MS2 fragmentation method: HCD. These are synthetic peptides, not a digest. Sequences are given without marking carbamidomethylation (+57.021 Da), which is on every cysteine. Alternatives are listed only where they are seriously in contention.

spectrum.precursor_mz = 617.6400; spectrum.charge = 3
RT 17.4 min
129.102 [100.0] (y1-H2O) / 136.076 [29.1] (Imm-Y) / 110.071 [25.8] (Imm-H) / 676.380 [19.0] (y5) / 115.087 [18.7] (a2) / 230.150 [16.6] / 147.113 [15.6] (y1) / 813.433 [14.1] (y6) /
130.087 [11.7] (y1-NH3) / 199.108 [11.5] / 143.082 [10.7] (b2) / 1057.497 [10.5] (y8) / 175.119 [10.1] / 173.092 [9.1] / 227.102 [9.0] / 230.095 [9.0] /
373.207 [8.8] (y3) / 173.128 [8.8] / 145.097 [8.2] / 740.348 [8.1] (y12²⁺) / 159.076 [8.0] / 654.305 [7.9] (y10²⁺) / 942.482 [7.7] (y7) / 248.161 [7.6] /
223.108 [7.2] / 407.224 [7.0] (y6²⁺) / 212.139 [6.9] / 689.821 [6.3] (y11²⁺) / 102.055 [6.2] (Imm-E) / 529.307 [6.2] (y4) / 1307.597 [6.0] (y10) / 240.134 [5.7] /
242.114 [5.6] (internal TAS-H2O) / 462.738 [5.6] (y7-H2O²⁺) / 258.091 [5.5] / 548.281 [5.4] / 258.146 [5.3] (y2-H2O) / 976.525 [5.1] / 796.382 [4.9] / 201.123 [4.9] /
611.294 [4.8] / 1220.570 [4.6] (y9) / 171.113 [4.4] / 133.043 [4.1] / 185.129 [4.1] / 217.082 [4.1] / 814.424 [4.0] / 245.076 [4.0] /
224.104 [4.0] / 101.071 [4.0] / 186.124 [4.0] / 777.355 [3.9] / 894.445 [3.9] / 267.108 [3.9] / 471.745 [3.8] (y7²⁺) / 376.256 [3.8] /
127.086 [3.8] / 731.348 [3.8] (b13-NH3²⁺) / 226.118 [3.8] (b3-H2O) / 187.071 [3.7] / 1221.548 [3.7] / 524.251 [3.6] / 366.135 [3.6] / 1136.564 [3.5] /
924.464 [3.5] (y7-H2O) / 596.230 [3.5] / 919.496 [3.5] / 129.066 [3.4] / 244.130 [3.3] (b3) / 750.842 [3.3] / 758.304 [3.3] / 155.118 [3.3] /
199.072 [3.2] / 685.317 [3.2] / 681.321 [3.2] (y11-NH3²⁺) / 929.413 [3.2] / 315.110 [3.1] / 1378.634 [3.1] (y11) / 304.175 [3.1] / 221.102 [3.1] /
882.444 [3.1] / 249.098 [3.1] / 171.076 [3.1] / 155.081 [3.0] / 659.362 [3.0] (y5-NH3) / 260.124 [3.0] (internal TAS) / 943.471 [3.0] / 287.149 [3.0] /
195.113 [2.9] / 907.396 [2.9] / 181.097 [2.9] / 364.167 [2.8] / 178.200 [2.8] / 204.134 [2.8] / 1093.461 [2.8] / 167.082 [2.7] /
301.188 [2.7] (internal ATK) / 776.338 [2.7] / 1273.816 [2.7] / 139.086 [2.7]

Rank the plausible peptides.
AATKTASYDEHFRPEK [99%]

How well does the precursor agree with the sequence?
Calc. m/z 617.6392, error +1.2 ppm.

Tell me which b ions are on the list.
b2 and b3.

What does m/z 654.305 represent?
The peak at m/z 654.305 belongs to y10²⁺, i.e. the last 10 residues (SYDEHFRPEK), charge 2+.

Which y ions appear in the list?
y1, y3, y4, y5, y6, y7, y8, y9, y10, y11 and y12.